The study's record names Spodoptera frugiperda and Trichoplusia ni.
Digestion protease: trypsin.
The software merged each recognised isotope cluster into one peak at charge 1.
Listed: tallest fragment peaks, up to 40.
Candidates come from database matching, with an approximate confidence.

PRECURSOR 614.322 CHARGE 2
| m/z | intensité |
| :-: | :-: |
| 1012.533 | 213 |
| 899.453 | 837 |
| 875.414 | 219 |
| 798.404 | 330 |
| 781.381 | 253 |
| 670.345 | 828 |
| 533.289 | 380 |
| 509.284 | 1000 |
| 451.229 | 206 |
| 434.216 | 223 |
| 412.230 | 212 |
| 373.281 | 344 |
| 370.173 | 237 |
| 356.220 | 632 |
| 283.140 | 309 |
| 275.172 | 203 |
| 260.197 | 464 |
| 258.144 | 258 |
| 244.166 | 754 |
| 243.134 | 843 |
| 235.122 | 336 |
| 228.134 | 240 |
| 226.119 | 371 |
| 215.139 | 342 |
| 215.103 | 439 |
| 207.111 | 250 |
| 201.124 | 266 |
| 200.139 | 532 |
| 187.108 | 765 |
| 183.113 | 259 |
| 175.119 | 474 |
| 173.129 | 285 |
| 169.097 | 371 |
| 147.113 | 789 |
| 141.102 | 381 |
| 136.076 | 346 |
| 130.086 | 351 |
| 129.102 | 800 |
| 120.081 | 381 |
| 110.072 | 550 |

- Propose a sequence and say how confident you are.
  LSEEFLPHQK (confidence 0.95)

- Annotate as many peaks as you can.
  110.072 (imm. H), 120.081 (imm. F), 129.102 (y1-18), 130.086 (y1-17), 147.113 (y1), 173.129 (a2), 183.113 (b2-18), 201.124 (b2), 258.144 (y2-17), 275.172 (y2), 412.230 (y3), 509.284 (y4), 798.404 (b7-18)
Apparently also in the isolation window: DVITQHVC(+57.02)VR/2 at m/z 613.82, with 175.119 (y1), 215.103 (b2), 434.216 (y3), 533.289 (y4), 670.345 (y5), 899.453 (y7), 1012.533 (y8)